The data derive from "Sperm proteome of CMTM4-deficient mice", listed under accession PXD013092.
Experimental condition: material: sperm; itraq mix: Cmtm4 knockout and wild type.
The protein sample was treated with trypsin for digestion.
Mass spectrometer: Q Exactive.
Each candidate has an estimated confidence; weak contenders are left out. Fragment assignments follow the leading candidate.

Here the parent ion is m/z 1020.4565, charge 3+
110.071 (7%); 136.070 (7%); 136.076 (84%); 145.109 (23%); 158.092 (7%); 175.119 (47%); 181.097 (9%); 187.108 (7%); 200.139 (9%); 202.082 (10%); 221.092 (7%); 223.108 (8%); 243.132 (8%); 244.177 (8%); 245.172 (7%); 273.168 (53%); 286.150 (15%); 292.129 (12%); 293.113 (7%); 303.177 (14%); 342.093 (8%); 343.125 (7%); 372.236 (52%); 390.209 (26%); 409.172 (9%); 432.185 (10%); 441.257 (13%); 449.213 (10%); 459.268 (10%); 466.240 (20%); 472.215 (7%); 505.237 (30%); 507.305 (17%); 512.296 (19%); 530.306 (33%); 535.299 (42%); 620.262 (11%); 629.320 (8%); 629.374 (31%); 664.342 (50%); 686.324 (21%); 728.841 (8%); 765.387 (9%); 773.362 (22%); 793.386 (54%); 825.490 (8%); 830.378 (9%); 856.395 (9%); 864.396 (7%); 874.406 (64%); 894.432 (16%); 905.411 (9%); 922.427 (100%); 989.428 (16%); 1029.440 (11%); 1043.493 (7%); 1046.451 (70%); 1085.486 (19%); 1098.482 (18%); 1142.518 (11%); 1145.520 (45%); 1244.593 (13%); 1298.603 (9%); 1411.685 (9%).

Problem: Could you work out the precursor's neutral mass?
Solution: In daltons, 3058.348, from (m/z − 1.00728) × 3.

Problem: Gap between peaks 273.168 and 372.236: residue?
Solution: The spacing of 99.068 matches valine (V), whose residue mass is 99.068.

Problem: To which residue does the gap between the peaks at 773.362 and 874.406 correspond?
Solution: gap=101.044; residue=threonine (T); residue mass=101.048

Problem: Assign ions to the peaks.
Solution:
| m/z | ion |
|---|---|
| 136.076 | immonium Y |
| 145.109 | whole tag |
| 158.092 | y1-NH3 |
| 175.119 | y1 |
| 202.082 | int(SN) |
| 221.092 | int(YG) |
| 243.132 | int(LE) |
| 245.172 | a1 |
| 273.168 | b1 |
| 286.150 | y2-NH3 |
| 292.129 | int(YQ) |
| 293.113 | int(YE) |
| 303.177 | y2 |
| 372.236 | b2 |
| 409.172 | int(TSGY) |
| 449.213 | y3-NH3 |
| 466.240 | y3 |
| 507.305 | a3 |
| 535.299 | b3 |
| 664.342 | b4 |
| 686.324 | y5 |
| 765.387 | a5 |
| 773.362 | y6 |
| 793.386 | b5 |
| 856.395 | y7-H2O |
| 874.406 | y7 |
| 894.432 | a6 |
| 922.427 | b6 |
| 989.428 | y8 |
| 1046.451 | y9 |
| 1085.486 | b7 |
| 1142.518 | b8 |
| 1145.520 | y10 |
| 1244.593 | y11 |

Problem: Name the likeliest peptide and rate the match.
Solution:
#1 (+144.10)-QVYEEEYGSNLEDDVVGDTSGYYQR (99%)